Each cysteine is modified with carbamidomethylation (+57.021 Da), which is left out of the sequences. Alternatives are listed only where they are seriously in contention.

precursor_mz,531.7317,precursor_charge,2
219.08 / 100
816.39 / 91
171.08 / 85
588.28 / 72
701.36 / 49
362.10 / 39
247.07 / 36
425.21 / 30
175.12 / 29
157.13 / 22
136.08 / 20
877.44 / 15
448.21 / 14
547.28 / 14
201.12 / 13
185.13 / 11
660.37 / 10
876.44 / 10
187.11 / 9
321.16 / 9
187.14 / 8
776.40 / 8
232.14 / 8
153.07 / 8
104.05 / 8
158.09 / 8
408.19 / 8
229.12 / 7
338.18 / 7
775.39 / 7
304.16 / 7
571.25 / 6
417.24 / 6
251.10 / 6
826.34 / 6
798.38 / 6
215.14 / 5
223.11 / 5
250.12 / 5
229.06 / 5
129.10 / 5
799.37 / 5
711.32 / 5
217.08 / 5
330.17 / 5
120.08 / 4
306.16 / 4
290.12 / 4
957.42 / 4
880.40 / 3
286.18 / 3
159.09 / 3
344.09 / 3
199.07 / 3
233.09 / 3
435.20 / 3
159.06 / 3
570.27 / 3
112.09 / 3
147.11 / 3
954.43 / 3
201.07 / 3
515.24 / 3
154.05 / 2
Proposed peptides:
1. DMDLYSYR: 99%
PTMs: none
Formula: C46H67N11O16S
Calculated monoisotopic mass: 1061.4488 Da
Error: +0.0 ppm
Source protein: Methylmalonate-semialdehyde/malonate-semialdehyde dehydrogenase [acylating], mitochondrial (ALDH6A1, Q02252)
Residues: 166-173
Observed mass: 1061.449 Da
Order taken from the database: D1-M2
Fragment assignments:
- y1, 175.12
- y2, 338.18
- y3, 425.21
- y4, 588.28
- y5, 701.36
- y6, 816.39
- b2, 247.07
- b3, 362.10
- y1-NH3, 158.09
- y2-NH3, 321.16
- y3-NH3, 408.19
- y4-H2O, 570.27
- y4-NH3, 571.25
- y6-H2O, 798.38
- b2-H2O, 229.06
- b3-H2O, 344.09
- a2, 219.08
- internal DL-CO, 201.12
- internal YS-CO, 223.11
- internal DL, 229.12
- internal YS-H2O, 233.09
- internal YS, 251.10
- Imm-M, 104.05
- Imm-R-NH3, 112.09
- Imm-Y, 136.08
Probable second peptide in the scan: ALTDLVSEGR, 2+, precursor 530.79. Ions: b2 185.13, y2 232.14, b3 286.18, y4 448.21, y5 547.28, y6 660.37, y7 775.39, y8 876.44

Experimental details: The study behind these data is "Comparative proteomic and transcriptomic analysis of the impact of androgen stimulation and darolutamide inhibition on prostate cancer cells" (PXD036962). The biological material was derived from Homo sapiens. The peptides come from proteins digested with trypsin. Measured on Q Exactive Plus (HCD).